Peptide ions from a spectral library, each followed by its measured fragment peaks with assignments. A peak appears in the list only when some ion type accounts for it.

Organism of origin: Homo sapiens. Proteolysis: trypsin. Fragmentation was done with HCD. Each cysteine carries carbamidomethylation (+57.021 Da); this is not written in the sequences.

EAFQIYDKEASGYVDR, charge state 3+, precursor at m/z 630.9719
- 120.082 29.5 immonium F
- 136.077 7.0 immonium Y
- 173.093 9.1 a2
- 175.120 5.4 y1
- 183.077 6.0 b2-H2O
- 201.088 13.6 b2
- 244.130 8.3 internal-DK
- 276.136 26.4 internal-FQ
- 330.147 13.1 b3-H2O
- 347.173 11.6 internal-AFQ
- 348.670 3.5 y6++
- 389.220 7.4 y3
- 407.195 5.5 internal-YDK
- 458.206 28.4 b4-H2O
- 476.219 7.2 b4
- 512.761 9.4 y9++
- 536.239 3.3 internal-YDKE
- 552.278 5.0 y4
- 554.262 3.0 b9-NH3++
- 561.273 4.3 y10-H2O++
- 564.282 9.9 y14+++
- 570.274 44.2 y10++
- 571.286 21.4 b5-H2O
- 589.307 5.5 b5
- 609.304 12.5 y5
- 642.802 6.5 y11-H2O++
- 643.299 6.7 y11-NH3++
- 651.806 100.0 y11++
- 696.335 15.4 y6
- 699.346 2.9 y12-H2O++
- 699.840 3.1 y12-NH3++
- 708.348 51.1 y12++
- 734.360 1.6 b6-H2O
- 763.376 3.7 y13-H2O++
- 763.866 15.9 y13-NH3++
- 767.374 11.9 y7
- 772.379 15.5 y13++
- 845.914 15.5 y14++
- 881.433 2.8 y15++
- 896.417 15.1 y8
- 1139.542 4.7 y10
How sure: near certain, 99%